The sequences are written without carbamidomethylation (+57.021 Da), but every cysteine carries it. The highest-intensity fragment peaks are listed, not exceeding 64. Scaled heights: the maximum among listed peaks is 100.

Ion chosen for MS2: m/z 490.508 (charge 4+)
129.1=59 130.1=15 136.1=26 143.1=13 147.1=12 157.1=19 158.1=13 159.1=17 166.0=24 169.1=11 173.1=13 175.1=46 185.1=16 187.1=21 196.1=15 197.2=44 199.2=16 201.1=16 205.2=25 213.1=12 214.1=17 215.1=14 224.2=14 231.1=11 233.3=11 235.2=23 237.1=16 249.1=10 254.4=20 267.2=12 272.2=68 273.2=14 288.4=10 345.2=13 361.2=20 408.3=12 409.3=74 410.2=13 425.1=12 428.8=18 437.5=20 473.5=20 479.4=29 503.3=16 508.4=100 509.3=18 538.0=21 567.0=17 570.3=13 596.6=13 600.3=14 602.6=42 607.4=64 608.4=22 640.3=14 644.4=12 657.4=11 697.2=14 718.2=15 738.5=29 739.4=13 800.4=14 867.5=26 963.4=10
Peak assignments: y1 +R = 175.1 | y2 +P = 272.2 | y3 +H = 409.3 | y4 +V = 508.4 | y5 +V = 607.4 | y6 +M = 738.5 | y7 +E = 867.5 | y1-18 = 157.1 | b2-18 = 224.2 | b4-18 = 408.3 | b6-18 = 644.4 | b10-18^2 = 538.0 | b11-18^2 = 602.6 | y3 isotope = 410.2 | y4 isotope = 509.3 | y5 isotope = 608.4 | y6 isotope = 739.4
Peptide candidates: {"QLLAVHETAEEMVVHPR": "high"}
Chemical formula: C85H139N25O26S
Monoisotopic mass: 1958.0044 Da
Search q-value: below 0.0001
Neutral mass: 1958.003 Da
Residues whose order the peaks leave open: Q1-E10

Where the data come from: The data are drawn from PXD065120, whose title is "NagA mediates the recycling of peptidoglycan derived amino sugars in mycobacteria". The origin of the sample is Mycolicibacterium smegmatis. Sample conditions: material: whole cells; medium: Middlebrook 7H9; time: mid-exponential phase (OD600 0.8); genotype: wild type. Protein digestion was performed with trypsin. Spectra from Orbitrap Fusion. Low-resolution MS/MS; allow 0.5 m/z on fragment masses.